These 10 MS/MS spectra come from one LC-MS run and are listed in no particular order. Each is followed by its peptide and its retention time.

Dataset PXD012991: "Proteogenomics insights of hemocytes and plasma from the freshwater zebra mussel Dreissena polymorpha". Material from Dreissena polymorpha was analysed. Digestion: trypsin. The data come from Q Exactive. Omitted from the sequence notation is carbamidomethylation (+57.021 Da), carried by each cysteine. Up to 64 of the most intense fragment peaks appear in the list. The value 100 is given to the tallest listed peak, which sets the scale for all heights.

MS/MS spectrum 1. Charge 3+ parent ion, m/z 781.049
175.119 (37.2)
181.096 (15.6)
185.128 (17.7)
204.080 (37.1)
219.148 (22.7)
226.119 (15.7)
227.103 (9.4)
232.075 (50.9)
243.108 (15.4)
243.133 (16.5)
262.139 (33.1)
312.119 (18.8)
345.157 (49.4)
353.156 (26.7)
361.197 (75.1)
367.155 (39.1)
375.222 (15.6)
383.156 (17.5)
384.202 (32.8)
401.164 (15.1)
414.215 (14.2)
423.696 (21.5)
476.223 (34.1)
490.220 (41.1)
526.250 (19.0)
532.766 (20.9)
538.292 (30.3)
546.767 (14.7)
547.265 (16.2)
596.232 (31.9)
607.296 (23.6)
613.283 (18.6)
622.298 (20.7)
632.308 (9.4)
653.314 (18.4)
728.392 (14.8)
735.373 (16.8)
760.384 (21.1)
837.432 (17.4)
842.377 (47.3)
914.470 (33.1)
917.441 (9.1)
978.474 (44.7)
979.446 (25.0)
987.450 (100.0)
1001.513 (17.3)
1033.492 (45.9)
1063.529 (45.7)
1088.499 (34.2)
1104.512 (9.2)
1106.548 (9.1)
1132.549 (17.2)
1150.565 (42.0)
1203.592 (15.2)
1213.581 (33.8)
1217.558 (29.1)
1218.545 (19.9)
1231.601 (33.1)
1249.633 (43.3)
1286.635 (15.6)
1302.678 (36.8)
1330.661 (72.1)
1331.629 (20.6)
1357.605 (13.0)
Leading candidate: FVHSENQHLVSPEALDYLDK
Reliability: high
Identified fragments:
219.15,a2
262.14,y2
375.22,y3
384.20,b3
490.22,b8(2+)
526.25,internal-PEALD
538.29,y4
546.77,b9(2+)
547.27,b9(2+) iso1
653.31,y5
837.43,y7
842.38,b7
979.45,b8
1063.53,y9
1132.55,y10-H2O
1150.57,y10
1231.60,y11-H2O
1249.63,y11
Retention time: 56.8 min

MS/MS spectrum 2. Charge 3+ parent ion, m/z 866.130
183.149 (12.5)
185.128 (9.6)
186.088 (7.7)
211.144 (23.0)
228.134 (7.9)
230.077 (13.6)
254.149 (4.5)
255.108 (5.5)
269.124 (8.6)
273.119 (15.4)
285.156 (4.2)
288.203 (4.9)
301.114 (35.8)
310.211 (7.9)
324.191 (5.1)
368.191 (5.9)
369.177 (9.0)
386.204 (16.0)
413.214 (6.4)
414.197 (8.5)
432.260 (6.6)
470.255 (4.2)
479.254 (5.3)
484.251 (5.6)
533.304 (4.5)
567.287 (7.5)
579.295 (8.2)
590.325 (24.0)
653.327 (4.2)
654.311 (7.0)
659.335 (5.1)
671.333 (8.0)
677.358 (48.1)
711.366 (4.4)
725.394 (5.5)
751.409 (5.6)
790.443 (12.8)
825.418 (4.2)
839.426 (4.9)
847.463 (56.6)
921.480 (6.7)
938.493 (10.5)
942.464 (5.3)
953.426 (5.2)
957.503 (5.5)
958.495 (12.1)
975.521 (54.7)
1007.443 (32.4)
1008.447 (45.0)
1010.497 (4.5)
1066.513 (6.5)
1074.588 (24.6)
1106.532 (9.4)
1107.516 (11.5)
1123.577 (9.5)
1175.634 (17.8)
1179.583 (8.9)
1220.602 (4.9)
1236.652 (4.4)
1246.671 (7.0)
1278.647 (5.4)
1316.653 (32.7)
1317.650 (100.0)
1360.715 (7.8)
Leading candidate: LALGDNSPAVAGGLNATVQGISGTGSLR
Reliability: very high
Identified fragments:
185.13,b2
186.09,internal-NA
228.13,internal-LN
230.08,internal-DN
285.16,internal-GLN
288.20,y2
386.20,internal-NATV
432.26,y4
470.26,b5
479.25,y10-H2O(2+)
533.30,y5
590.33,y6
653.33,b7-H2O
654.31,b7-NH3
671.33,b7
677.36,y7
790.44,y8
839.43,b9
847.46,y9
938.49,b10
957.50,y10-H2O
958.50,y10-NH3
975.52,y10
1074.59,y11
1123.58,b13
1175.63,y12
1236.65,b14
1246.67,y13
1360.72,y14
Retention time: 75.4 min

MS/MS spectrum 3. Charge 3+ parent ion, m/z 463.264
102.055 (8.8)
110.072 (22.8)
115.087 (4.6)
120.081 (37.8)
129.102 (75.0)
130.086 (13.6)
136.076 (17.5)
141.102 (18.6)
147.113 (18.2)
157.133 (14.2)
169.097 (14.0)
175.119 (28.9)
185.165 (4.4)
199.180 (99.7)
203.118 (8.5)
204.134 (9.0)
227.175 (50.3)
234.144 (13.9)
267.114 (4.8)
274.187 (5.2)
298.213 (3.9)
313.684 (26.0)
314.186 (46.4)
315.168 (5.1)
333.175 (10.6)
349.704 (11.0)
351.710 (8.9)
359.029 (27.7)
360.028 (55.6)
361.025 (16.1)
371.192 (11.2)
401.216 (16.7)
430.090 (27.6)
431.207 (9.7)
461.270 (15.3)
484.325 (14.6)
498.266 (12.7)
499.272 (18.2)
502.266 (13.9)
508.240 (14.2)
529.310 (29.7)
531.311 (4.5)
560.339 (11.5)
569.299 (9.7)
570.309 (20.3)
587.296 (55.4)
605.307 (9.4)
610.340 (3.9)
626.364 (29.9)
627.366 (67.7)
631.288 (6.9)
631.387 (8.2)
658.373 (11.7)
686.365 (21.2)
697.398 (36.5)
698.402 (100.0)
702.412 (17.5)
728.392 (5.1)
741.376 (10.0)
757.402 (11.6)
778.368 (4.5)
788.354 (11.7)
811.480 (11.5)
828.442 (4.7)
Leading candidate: RMLEGVAAVKEGK
Reliability: very high
Identified fragments:
102.06,immonium E
129.10,y1-H2O
130.09,y1-NH3
147.11,y1
204.13,y2
315.17,y3-H2O
333.18,y3
351.71,y7(2+)
461.27,y4
560.34,y5
587.30,b5
658.37,a6
686.37,b6
702.41,y7
757.40,b7
828.44,b8
Retention time: 26.4 min

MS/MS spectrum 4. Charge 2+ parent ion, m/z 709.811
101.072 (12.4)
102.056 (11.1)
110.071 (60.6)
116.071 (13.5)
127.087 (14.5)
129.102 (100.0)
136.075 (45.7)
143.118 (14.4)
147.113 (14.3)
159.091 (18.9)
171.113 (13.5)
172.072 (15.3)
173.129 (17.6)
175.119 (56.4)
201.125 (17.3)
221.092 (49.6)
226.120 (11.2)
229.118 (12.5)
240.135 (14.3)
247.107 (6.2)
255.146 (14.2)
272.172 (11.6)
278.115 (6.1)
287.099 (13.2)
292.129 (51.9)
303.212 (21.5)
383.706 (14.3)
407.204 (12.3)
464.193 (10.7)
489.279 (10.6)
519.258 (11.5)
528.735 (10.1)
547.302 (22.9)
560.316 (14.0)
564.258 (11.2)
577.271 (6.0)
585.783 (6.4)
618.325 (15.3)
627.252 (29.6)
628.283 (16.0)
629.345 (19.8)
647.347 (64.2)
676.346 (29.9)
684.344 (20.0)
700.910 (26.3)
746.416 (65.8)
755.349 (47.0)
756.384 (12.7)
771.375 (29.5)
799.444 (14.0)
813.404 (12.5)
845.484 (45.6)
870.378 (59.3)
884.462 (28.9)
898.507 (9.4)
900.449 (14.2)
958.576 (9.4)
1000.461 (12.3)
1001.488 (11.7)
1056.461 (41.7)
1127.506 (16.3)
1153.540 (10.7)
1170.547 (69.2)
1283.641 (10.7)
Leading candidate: YGAAWDKYCER
Reliability: very high
Identified fragments:
102.06,immonium E
136.08,immonium Y
159.09,immonium W
175.12,y1
221.09,b2
292.13,b3
464.19,y3
528.74,y7(2+)
564.26,y8(2+)
627.25,y4
628.28,y10(2+)
755.35,y5
870.38,y6
1056.46,y7
1127.51,y8
Retention time: 36.9 min

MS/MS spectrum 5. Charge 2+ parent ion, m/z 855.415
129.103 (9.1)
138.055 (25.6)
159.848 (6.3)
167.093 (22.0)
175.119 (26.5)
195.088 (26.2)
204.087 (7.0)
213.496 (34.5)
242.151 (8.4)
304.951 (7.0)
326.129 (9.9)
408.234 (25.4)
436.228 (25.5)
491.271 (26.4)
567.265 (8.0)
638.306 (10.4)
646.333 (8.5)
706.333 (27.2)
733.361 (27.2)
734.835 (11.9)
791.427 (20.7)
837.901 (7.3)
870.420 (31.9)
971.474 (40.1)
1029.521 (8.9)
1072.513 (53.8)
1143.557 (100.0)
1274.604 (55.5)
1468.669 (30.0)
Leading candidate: LQGHMATTHSGEVWR
Reliability: very high
Identified fragments:
167.09,internal-GH-CO
175.12,y1
195.09,internal-GH
242.15,b2
326.13,internal-GHM
408.23,a4
436.23,b4
567.27,b5
638.31,b6
646.33,y5
706.33,y12(2+)
733.36,y6
734.84,y13(2+)
870.42,y7
971.47,y8
1072.51,y9
1143.56,y10
1274.60,y11
1468.67,y13
Retention time: 26.7 min

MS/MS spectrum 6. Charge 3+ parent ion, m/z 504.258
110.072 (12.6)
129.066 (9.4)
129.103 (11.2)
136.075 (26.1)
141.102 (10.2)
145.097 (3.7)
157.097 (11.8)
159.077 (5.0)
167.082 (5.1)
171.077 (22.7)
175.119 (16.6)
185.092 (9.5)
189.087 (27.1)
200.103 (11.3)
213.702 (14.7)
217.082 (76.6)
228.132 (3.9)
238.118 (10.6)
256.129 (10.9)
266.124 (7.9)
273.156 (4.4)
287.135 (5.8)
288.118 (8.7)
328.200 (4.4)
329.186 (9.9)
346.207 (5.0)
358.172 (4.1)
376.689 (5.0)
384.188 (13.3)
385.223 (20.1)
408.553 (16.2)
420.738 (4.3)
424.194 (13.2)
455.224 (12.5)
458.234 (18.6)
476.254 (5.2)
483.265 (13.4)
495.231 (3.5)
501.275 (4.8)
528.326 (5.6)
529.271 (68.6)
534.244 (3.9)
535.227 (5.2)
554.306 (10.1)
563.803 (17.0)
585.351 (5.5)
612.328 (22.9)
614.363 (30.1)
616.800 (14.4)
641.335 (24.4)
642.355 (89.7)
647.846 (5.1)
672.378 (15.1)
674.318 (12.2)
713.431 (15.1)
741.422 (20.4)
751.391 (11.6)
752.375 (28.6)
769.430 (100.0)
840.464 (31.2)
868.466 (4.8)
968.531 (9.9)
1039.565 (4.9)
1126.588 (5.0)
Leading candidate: TDAPSAQAPSGPQKR
Reliability: very high
Identified fragments:
175.12,y1
189.09,a2
217.08,b2
238.12,internal-APS-H2O
256.13,internal-APS
287.14,internal-SAQ
288.12,b3
358.17,internal-SAQA
384.19,internal-PSAQ
385.22,y7(2+)
408.55,y12(3+)
420.74,y8(2+)
455.22,internal-PSAQA
476.25,y9-NH3(2+)
528.33,y4
563.80,y11(2+)
585.35,y5
612.33,y12(2+)
647.85,y13(2+)
672.38,y6
769.43,y7
840.46,y8
968.53,y9
1039.57,y10
1126.59,y11
Retention time: 17.2 min

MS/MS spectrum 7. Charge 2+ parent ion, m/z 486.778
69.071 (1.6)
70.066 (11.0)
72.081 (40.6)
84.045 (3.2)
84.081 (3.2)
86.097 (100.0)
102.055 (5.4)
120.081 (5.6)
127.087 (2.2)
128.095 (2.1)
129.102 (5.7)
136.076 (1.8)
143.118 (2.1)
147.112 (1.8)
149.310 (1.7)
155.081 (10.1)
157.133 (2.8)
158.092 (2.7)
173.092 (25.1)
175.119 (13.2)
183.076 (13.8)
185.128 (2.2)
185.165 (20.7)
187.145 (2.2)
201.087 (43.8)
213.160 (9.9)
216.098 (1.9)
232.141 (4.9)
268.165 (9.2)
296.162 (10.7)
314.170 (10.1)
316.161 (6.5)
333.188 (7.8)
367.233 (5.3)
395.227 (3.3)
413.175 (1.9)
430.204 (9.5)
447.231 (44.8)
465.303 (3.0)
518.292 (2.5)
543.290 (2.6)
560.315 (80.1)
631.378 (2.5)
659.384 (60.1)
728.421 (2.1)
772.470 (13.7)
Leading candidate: EAIVINTGR
Reliability: very high
Identified fragments:
72.08,immonium V
84.05,immonium E-H2O
86.10,immonium L/I
102.06,a1
157.13,internal-AI-CO
158.09,y1-NH3
173.09,a2
175.12,y1
183.08,b2-H2O
185.13,internal-AI
185.17,internal-IV-CO
201.09,b2
213.16,internal-IV
216.10,internal-NT
232.14,y2
296.16,b3-H2O
314.17,b3
316.16,y3-NH3
333.19,y3
395.23,b4-H2O
430.20,y4-NH3
447.23,y4
543.29,y5-NH3
560.32,y5
659.38,y6
772.47,y7
Retention time: 37.2 min

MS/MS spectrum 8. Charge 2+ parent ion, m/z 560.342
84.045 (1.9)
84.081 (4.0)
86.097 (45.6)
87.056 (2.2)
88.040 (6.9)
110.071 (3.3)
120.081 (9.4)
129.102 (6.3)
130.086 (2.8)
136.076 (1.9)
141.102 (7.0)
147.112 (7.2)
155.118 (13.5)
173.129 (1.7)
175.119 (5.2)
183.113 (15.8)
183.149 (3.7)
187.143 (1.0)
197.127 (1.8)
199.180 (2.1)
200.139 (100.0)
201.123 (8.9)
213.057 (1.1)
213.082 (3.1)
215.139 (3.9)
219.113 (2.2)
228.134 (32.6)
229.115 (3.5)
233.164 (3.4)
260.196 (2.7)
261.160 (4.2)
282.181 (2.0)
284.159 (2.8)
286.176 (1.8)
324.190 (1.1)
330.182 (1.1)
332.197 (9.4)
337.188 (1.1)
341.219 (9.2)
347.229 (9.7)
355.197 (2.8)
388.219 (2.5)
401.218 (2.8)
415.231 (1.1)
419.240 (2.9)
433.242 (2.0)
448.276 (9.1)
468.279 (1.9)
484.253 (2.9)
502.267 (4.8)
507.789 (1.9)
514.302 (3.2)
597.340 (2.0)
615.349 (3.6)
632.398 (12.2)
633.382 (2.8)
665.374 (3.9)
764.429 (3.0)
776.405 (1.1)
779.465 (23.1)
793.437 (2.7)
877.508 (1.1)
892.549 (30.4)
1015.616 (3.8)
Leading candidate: NILFALTSIK
Reliability: very high
Identified fragments:
84.08,immonium K-NH3
86.10,immonium L/I
87.06,a1
120.08,immonium F
129.10,y1-H2O
130.09,y1-NH3
147.11,y1
173.13,internal-SI-CO
183.11,internal-SI-H2O
187.14,internal-LT-CO
197.13,internal-LT-H2O
200.14,a2
201.12,internal-SI
215.14,internal-LT
219.11,internal-FA
228.13,b2
233.16,internal-LF-CO
260.20,y2
261.16,internal-LF
286.18,internal-ALT
324.19,b3-NH3
332.20,internal-LFA
341.22,b3
347.23,y3
433.24,internal-FALT
448.28,y4
632.40,y6
779.47,y7
892.55,y8
Retention time: 78.8 min

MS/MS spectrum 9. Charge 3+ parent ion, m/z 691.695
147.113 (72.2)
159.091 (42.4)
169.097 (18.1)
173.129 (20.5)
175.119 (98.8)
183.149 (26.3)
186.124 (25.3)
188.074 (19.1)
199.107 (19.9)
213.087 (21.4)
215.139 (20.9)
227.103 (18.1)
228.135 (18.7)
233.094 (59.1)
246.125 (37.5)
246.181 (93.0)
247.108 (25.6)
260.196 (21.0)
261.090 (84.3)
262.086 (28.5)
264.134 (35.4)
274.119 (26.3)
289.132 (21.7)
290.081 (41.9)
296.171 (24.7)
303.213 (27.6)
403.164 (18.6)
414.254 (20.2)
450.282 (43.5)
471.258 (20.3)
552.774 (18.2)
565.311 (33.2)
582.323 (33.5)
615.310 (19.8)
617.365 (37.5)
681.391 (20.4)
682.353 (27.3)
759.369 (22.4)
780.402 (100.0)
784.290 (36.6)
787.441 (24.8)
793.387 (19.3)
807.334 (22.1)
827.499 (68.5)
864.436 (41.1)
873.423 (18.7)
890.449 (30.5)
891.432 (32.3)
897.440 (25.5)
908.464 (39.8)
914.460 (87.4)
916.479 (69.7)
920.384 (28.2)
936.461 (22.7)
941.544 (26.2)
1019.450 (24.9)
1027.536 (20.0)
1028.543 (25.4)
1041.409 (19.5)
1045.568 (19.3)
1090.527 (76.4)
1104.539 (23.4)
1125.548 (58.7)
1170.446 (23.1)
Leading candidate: MEICKEEVLNPIKQDVK
Reliability: very high
Identified fragments:
147.11,y1
233.09,a2
246.18,y2
261.09,b2
403.16,internal-EIC
414.25,y7(2+)
471.26,y4-H2O
582.32,internal-PIKQD
617.37,y5
681.39,internal-PIKQDV
827.50,y7
914.46,b15(2+)
920.38,b7
941.54,y8
1019.45,b8
Retention time: 48.5 min

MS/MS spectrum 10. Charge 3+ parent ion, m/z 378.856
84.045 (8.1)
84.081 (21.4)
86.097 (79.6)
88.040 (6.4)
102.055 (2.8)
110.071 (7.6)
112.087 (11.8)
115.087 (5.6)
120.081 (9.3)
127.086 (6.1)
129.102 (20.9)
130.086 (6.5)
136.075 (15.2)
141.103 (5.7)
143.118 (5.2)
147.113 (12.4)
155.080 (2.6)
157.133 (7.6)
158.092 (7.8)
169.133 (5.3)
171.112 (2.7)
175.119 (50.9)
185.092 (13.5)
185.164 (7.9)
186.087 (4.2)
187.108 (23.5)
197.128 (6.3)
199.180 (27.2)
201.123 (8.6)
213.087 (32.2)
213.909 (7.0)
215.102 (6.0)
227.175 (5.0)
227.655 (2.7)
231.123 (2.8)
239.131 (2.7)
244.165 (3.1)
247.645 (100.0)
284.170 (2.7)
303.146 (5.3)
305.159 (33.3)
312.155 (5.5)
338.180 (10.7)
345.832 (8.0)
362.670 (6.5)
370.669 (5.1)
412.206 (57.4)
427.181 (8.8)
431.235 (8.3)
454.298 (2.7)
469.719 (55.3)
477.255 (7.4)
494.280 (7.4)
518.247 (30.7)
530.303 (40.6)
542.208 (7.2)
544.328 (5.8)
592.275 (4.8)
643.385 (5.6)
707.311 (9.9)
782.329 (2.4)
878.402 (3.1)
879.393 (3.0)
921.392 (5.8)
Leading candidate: VPDVDDYRR
Reliability: very high
Identified fragments:
88.04,immonium D
112.09,immonium R-NH3
136.08,immonium Y
158.09,y1-NH3
169.13,a2
175.12,y1
185.09,internal-PD-CO
187.11,internal-DV-CO
197.13,b2
213.09,internal-PD
215.10,internal-DV
239.13,y3-NH3(2+)
247.65,y3(2+)
305.16,y4(2+)
312.16,b3
345.83,y8(3+)
362.67,y5(2+)
412.21,y6(2+)
427.18,internal-PDVD
469.72,y7(2+)
477.26,y3-NH3
494.28,y3
518.25,y8(2+)
542.21,internal-PDVDD
707.31,y5-NH3
Retention time: 28.8 min